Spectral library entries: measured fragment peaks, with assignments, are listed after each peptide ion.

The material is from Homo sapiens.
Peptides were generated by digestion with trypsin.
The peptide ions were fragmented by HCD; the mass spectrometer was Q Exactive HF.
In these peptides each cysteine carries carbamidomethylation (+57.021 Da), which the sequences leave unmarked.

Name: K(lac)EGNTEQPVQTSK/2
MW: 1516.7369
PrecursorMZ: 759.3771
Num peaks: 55
200.1557 5
215.3482 8
221.7598 4
225.0421 7
234.1451 22 y2+
239.0950 13
264.0617 4
268.4802 4
279.3128 4
281.0509 9
299.0622 48
303.1746 4
312.1561 24 b2-H2O+
313.1425 4 b2-NH3+
325.1872 13 internal-QPV
330.1667 46 b2+
335.1933 29 y3+
355.0701 9
359.0280 19
360.0300 21
384.1514 5
387.1875 18 b3+
415.0374 12
416.0364 14
426.2355 6 internal-PVQT
429.0889 5
430.0890 7
445.2407 9 y4-H2O+
446.2253 12 y4-NH3+
456.2124 8 internal-TEQP
463.2511 24 y4+
495.1809 5
501.2283 9 b4+
512.2067 5
562.3176 5 y5+
584.2682 5 b5-H2O+
584.6070 7
641.3591 7 y6-H2O+
659.3740 100 y6+
713.3066 5 b6-H2O+
731.3146 5 b6+
770.4127 24 y7-NH3+
787.4290 7 y7+
842.3489 10 b7-NH3+
898.4492 6 y8-H2O+
916.4724 12 y8+
1017.5276 12 y9+
1037.4517 5
1084.5562 5
1114.5509 5 y10-NH3+
1131.5542 8 y10+
1170.5920 6 y11-H2O+
1171.5497 10 y11-NH3+
1188.5820 38 y11+
1317.6362 9 y12+
Certainty: fairly confident, 90%

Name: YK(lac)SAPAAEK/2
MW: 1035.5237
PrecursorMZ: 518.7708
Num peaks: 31
221.0852 3
223.0645 4
225.0434 4
239.0954 9
240.1348 4 internal-APA
258.1456 4 y5++
262.1501 1
276.1571 3 y2+
281.0513 12
283.0303 2
299.0622 100
309.1568 2
326.9665 1
327.1669 1 internal-SAPA
341.1809 1
344.9769 21
347.1975 3 y3+
359.0292 14
364.1878 5 b2+
369.1780 5 internal-PAAE
380.1934 2
398.2025 2
415.0374 16
418.2304 1 y4+
437.2363 3 y8++
451.2191 2 b3+
497.2714 1 y5-H2O+
515.2833 17 y5+
586.3231 4 y6+
673.3535 21 y7+
873.4622 4 y8+
Certainty: fairly confident, 90%

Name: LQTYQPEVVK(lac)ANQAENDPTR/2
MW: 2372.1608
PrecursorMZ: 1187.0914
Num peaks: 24
215.1653 13
237.1241 14 internal-TY-CO
242.1493 29 b2+
265.1195 18 internal-TY
292.1309 15 internal-YQ
302.2051 9
325.1821 13 b3-H2O+
326.1698 12 b3-NH3+
343.1975 28 b3+
373.2198 76 y3+
393.1747 17 internal-QTY
488.2427 10 y4+
506.2613 19 b4+
584.3318 21
634.3046 10
866.1409 10
925.4396 13 y16-H2O++
1044.4570 13 y9+
1115.5208 19 y10+
1315.6151 25 y11+
1316.6433 12
1414.6779 22 y12+
1739.8560 100 y15+
1909.9302 10
Certainty: fairly confident, 90%